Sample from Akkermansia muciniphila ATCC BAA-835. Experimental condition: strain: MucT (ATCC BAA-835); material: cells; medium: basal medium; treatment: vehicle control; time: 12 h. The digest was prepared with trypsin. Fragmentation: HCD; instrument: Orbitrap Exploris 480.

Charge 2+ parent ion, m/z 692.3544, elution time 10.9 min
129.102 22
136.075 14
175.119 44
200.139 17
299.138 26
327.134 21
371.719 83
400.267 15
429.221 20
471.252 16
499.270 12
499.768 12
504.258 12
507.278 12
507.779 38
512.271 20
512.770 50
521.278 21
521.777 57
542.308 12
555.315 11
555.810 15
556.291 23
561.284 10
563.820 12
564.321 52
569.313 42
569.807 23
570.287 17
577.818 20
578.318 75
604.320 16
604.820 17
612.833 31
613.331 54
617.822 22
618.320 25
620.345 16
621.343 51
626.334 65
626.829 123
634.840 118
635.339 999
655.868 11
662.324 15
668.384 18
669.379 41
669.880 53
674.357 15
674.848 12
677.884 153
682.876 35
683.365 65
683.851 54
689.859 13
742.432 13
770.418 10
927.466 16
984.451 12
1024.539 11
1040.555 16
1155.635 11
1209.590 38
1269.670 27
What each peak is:
y1 +R	175.12
y3 +PK	400.27
y6 +GER	742.43
y6^2	371.72
b2 +YY	327.13
b8	984.45
b10 +PK	1209.59
y5-NH3	668.38
y8-NH3	927.47
y9-NH3	1040.56
a2	299.14
imm Y	136.08
Rank 1: YYLSDGERPKR (strong)
PTMs: none | Elemental formula: C61H94N18O19 | Monoisotopic mass: 1382.6943 Da | Matched intensity: 11% | Bonds covered: 4 of 10 | Taxon: Akkermansia muciniphila | Observed mass: 1382.694 Da